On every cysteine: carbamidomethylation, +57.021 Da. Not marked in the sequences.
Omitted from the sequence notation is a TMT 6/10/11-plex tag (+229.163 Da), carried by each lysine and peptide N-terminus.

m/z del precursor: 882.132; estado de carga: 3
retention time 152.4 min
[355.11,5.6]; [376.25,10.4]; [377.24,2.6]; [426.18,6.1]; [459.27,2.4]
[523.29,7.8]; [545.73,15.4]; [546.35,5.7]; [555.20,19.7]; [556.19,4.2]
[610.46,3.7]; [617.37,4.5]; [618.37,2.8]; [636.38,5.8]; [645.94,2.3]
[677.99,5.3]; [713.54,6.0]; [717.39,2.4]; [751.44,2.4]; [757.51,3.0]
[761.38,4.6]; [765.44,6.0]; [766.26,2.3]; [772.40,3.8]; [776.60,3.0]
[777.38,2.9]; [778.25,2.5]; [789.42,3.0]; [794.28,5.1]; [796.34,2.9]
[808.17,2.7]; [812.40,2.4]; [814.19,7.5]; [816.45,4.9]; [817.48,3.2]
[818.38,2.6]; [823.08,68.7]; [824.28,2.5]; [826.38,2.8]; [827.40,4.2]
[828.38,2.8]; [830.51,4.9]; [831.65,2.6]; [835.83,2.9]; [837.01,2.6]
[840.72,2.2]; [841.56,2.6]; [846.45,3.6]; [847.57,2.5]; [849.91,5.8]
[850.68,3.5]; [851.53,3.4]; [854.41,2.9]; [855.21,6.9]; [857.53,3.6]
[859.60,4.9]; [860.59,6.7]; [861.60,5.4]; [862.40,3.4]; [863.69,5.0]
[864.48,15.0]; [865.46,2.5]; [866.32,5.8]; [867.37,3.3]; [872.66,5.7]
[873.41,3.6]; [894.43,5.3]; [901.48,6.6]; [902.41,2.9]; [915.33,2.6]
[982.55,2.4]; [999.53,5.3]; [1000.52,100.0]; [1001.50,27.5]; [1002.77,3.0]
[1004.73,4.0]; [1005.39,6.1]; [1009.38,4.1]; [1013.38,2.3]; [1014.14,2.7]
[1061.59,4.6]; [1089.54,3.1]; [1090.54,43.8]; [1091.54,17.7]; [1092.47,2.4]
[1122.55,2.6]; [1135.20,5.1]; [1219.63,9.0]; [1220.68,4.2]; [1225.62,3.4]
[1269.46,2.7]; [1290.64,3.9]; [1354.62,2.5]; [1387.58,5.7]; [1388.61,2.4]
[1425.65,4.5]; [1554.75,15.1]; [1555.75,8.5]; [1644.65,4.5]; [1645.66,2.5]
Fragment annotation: {"y1": 376.25, "y2": 523.29, "y3": 636.38, "y4": 765.44, "y5": 894.43, "y7": 1090.54, "y7 2+": 545.73, "y8": 1219.63, "y9": 1290.64, "y9 2+": 645.94, "y12 2+": 823.08, "b5": 772.40, "b6": 901.48, "b7": 1000.52, "b9": 1225.62, "b10": 1354.62, "b11": 1425.65, "b12": 1554.75, "b13 2+": 826.38, "b7-H2O": 982.55, "y1 13C": 377.24, "y4 13C": 766.26, "b6 13C": 902.41, "b7 13C": 1001.50, "y7 13C": 1091.54, "y8 13C": 1220.68, "b12 13C": 1555.75}
Likeliest peptide: LAETQEVPQEAEPVEELM(ox)K [high]
Molecular formula: C109[13C]8H192N24[15N]2O40S; Bonds covered: 13 of 18; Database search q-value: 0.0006; Source protein: A-kinase anchor protein 12 (Akap12, Q9WTQ5); Location: 431-449; Neutral mass: 2643.374 Da

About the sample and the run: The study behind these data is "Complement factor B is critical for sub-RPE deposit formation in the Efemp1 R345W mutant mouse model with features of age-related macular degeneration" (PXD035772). Origin (species): Mus musculus. Proteins were digested with trypsin. The mass spectrometer used was Orbitrap Fusion Lumos, with CID as the fragmentation method. Low-resolution MS/MS; allow 0.5 m/z on fragment masses.